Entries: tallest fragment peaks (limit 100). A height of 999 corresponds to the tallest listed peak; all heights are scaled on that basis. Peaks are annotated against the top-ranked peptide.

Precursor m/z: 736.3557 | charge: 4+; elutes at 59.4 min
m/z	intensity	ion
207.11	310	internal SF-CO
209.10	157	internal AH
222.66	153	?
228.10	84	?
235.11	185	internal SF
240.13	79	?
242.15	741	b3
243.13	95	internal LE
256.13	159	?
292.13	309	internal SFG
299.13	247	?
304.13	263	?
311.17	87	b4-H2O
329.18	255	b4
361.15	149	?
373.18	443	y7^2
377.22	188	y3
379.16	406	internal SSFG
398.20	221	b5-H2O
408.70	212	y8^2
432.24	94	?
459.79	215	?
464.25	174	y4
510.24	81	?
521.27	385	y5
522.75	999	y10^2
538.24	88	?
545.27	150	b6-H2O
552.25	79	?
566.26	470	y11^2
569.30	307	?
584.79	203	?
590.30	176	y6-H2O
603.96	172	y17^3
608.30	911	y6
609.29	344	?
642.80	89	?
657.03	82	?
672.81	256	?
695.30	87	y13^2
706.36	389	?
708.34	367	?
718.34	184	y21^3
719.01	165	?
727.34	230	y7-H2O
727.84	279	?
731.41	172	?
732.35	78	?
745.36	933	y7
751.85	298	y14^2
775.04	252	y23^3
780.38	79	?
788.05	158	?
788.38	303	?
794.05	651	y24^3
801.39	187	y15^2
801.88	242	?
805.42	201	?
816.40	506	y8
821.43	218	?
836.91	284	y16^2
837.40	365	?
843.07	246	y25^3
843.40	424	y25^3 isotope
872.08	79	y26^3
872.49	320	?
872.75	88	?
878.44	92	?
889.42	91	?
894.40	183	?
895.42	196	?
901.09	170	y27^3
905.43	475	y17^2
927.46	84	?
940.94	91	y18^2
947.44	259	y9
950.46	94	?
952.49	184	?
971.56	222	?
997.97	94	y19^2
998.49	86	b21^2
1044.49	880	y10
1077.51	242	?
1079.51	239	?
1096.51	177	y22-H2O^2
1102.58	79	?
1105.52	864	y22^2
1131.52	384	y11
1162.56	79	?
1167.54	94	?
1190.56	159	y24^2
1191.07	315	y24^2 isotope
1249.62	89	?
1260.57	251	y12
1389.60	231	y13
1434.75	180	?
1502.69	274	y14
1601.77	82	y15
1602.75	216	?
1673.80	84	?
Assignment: AAVSSFGIGGTNAHAVLEESPMAHSGSTTR, 99%
Molecular formula: C123H196N38O44S
Calculated monoisotopic mass: 2941.3988 Da
Share of listed intensity explained: 65%
Cleavages seen: 24 of 29
Protein: Non-ribosomal peptide synthetase/polyketide synthase (MXAN_3779, Q1D5W2)
Residues: 6839-6868
Measured neutral mass: 2941.394 Da
Order not shown by the fragments: A1-V3, G10-T11, T28-R30

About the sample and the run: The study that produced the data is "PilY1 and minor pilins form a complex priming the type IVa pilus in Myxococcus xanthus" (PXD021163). Organism of origin: Myxococcus xanthus DK 1622. The sample: strain: DK1622 derivative. The digest was prepared with trypsin. Note that the instrument was Q Exactive.